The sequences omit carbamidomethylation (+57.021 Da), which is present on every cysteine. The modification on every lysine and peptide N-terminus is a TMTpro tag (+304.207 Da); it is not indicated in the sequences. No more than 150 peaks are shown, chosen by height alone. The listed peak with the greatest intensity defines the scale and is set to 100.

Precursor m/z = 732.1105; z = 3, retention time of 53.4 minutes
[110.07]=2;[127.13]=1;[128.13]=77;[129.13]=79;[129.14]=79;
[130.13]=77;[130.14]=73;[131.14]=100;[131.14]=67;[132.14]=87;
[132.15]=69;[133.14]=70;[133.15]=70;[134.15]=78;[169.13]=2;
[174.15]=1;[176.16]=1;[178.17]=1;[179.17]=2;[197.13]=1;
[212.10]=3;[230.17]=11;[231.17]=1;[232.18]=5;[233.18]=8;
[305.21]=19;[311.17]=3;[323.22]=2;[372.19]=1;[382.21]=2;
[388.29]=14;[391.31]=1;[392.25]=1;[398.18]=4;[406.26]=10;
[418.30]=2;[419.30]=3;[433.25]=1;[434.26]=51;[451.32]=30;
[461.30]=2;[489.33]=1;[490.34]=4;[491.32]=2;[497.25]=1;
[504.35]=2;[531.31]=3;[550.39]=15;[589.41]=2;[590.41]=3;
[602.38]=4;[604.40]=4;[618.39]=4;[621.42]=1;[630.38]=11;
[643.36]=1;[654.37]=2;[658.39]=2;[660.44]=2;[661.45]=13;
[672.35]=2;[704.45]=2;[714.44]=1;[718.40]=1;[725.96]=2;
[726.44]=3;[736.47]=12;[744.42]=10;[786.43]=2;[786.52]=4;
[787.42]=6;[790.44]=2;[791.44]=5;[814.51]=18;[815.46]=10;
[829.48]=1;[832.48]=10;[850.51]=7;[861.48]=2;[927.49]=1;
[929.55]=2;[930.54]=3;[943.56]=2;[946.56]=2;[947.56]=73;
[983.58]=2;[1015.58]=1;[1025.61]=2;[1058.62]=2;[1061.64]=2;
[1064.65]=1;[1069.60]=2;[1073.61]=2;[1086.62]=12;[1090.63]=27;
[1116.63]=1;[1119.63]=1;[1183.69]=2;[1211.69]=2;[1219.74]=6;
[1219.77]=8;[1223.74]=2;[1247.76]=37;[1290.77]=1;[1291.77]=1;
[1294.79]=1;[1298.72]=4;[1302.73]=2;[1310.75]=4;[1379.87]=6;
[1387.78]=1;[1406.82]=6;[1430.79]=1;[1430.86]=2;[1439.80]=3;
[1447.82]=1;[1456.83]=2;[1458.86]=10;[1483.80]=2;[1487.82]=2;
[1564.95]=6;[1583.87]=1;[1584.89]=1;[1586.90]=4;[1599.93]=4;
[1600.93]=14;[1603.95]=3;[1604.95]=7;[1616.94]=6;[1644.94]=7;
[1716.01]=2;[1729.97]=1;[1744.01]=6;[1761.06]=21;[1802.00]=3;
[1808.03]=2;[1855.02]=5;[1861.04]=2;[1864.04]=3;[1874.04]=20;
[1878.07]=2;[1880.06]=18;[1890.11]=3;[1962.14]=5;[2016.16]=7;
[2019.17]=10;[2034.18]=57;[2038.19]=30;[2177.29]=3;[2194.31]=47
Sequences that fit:
- EPVNAKPNWVK [99%]
PTMs: only the fixed ones
Monoisotopic mass: 2193.3092 Da
Precursor error: +0.2 ppm
Cleavages seen: 10 of 10
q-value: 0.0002
Protein match: NADH dehydrogenase [ubiquinone] 1 subunit C1, mitochondrial (Ndufc1, A6JV65)
Protein's organism: Rattus norvegicus
Fragment annotation:
  451.32 y1
  550.39 y2
  736.47 y3
  850.51 y4
  947.56 y5
  1379.87 y6
  725.96 y7^2
  1564.95 y8
  1761.06 y10
  434.26 b1
  531.31 b2
  630.38 b3
  744.42 b4
  815.46 b5
  1247.76 b6
  1458.86 b8
  1644.94 b9
  1744.01 b10
  930.54 y5-17
  406.26 a1
  602.38 a3
  1219.77 a6
  1430.86 a8
  1616.94 a9
  1716.01 a10
  726.44 precursor-17^3
  2194.31 precursor
  311.17 PVN internal
  382.21 PVNA internal
  398.18 PNW internal
  497.25 PNWV internal
  618.39 NAK internal
  814.51 PVNAK internal
  305.21 intact tag
  127.13 tag reporter
  128.13 tag reporter
  129.13 tag reporter
  129.14 tag reporter
  130.13 tag reporter
  130.14 tag reporter
  131.14 tag reporter
  131.14 tag reporter
  132.14 tag reporter
  132.15 tag reporter
  133.14 tag reporter
  133.15 tag reporter
  134.15 tag reporter

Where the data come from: This sample is of Rattus norvegicus origin. The sample: material: hippocampus; time: aged (70 weeks old at start); tmt mix: ethanol gavage and water gavage rats; fraction: 14. Enzyme: trypsin. Note that the instrument was Q Exactive HF.